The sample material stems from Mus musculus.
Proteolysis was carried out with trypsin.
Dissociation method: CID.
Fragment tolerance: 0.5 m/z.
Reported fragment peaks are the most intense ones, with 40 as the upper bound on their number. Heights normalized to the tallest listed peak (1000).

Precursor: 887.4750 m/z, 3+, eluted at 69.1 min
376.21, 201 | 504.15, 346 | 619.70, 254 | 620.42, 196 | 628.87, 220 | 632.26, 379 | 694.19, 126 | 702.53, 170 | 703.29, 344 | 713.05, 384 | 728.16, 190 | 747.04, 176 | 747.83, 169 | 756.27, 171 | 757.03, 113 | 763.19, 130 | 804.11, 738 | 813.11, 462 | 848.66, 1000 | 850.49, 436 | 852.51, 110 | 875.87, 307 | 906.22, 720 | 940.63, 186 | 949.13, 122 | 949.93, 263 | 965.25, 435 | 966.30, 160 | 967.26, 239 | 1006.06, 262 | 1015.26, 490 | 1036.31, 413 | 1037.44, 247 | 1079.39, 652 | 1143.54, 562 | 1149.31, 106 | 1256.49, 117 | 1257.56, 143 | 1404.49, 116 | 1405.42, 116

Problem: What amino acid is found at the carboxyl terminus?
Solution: Residue: lysine (K).

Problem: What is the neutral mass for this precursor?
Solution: Neutral mass: 2659.403 Da; formula: (m/z − 1.00728) × 3.

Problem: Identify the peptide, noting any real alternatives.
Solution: [TMT6plex]-LTHFPTVSGSPASLADSMQQK[TMT6plex]
Certainty: 99%
Other candidates: none found

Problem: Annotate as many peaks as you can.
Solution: y1 (376.21) | y2 (504.15) | b10-18^2 (619.70) | b10^2 (628.87) | y3 (632.26) | y11^2 (703.29) | b12^2 (713.05) | b4 (728.16) | b13^2 (756.27) | y4 (763.19) | b14^2 (813.11) | b15^2 (848.66) | y5 (850.49) | b16^2 (906.22) | b17-18^2 (940.63) | b17^2 (949.93) | y6 (965.25) | y6 M+1 (966.30) | y17^2 (967.26) | b18-18^2 (1006.06) | b18^2 (1015.26) | y7 (1036.31) | y7 M+1 (1037.44) | b19^2 (1079.39) | b20^2 (1143.54) | y8 (1149.31) | b10 (1256.49) | y11 (1404.49) | y11 M+1 (1405.42)

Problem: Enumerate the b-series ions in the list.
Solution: b4, b10, b12, b13, b14, b15, b16, b17, b18, b19 and b20.

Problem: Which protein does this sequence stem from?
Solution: Histocompatibility 13 (H13, A3KGR9), residues 317 to 337 (shared; other genes: 1).

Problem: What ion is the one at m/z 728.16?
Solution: The m/z 728.16 peak is b4, meaning the first 4 residues (LTHF), charge 1+.

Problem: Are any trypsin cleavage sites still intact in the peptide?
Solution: There are none.